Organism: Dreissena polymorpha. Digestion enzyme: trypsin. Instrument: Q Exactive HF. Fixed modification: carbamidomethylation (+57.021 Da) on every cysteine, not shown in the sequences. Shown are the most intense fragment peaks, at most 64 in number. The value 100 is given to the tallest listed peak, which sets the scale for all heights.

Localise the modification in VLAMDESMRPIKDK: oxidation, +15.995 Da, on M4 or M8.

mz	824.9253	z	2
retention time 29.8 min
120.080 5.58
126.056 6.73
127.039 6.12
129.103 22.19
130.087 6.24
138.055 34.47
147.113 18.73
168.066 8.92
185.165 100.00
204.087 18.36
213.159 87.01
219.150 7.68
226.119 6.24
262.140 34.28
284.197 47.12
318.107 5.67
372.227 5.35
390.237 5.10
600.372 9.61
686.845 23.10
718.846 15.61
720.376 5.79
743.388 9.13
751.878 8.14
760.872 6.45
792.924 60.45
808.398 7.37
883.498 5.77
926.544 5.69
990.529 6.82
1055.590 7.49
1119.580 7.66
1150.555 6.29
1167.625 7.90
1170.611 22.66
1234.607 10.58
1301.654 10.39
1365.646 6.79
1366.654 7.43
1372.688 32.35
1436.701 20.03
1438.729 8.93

M8 bears the modification, and the peptide is VLAMDESM[Oxidation]RPIKDK. There is a fit between y8 at 990.529, y9 at 1119.580 and y10 at 1234.607 and M8, and none between y8 at 990.529, y9 at 1119.580 and y10 at 1234.607 and M4.

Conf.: 99%
Annotated peaks:
129.103: y1-H2O
130.087: y1-NH3
147.113: y1
185.165: a2
213.159: b2
262.140: y2
284.197: b3
372.227: y3-H2O
390.237: y3
600.372: y5
686.845: y12-CH4SO++
718.846: y12++
751.878: b13++
792.924: prec-CH4SO++
926.544: y8-CH4SO
990.529: y8
1055.590: y9-CH4SO
1119.580: y9
1170.611: y10-CH4SO
1234.607: y10
1301.654: y11-CH4SO
1365.646: y11
1366.654: y11 iso1
1372.688: y12-CH4SO
1436.701: y12
1438.729: b13-CH4SO